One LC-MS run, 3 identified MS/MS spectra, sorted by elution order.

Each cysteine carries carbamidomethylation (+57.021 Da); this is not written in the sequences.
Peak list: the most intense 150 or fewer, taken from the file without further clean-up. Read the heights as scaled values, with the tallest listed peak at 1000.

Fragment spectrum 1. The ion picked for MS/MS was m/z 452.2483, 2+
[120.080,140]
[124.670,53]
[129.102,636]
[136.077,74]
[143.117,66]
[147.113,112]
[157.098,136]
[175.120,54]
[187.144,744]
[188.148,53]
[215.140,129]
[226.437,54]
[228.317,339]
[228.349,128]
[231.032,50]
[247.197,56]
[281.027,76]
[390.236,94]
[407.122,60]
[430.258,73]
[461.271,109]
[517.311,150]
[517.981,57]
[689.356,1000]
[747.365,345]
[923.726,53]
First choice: TLGDTAGLR (90%)
Bonds covered: 3 of 8
Taxon: Kingella kingae
What each peak is: y7 689.356, a2 187.144, y5 517.311, b2 215.140, y1 175.120, a2 iso1 188.148

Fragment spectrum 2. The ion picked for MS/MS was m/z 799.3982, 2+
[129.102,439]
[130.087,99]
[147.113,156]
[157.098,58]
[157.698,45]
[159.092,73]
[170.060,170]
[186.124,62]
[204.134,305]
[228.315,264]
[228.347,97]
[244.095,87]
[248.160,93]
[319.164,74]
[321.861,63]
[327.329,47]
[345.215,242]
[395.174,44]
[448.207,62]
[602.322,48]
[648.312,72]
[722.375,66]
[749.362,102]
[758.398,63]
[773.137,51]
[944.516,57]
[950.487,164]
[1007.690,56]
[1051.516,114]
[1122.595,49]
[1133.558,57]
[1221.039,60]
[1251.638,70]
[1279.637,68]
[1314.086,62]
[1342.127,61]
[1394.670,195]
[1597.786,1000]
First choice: RLSSFMIDTVEDGK (99%)
Bonds covered: 7 of 13
What each peak is: parent 1597.786, y1-H2O 129.102, y2 204.134, b12 1394.670, b8 950.487, y1 147.113, b9 1051.516, y1-NH3 130.087, y3 319.164, y6 648.312, a11 1251.638, b11 1279.637, b6 722.375, y2-H2O 186.124, y4 448.207, b10-NH3 1133.558

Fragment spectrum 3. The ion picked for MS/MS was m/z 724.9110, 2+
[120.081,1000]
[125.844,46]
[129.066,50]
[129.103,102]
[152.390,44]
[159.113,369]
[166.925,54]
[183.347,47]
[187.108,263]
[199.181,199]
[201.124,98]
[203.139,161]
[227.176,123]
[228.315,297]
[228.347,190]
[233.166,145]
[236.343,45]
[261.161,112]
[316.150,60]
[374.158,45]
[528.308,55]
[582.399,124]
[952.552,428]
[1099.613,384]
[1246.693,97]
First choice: LLGGKLPDSAFFLA (90%)
Bonds covered: 5 of 13
Taxon: Kingella kingae
What each peak is: immonium F 120.081, b10 952.552, b11 1099.613, a2 199.181, y2 203.139, int FL-CO 233.166, b6 582.399, b2 227.176, int FL 261.161, b12 1246.693

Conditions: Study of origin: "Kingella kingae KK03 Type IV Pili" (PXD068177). Source species: Kingella kingae PYKK081. Experimental condition: strain: KK03; genotype: wild type; material: purified type IV pili; medium: chocolate agar. Digestion was done with trypsin. The instrument in this experiment was Orbitrap Exploris 480.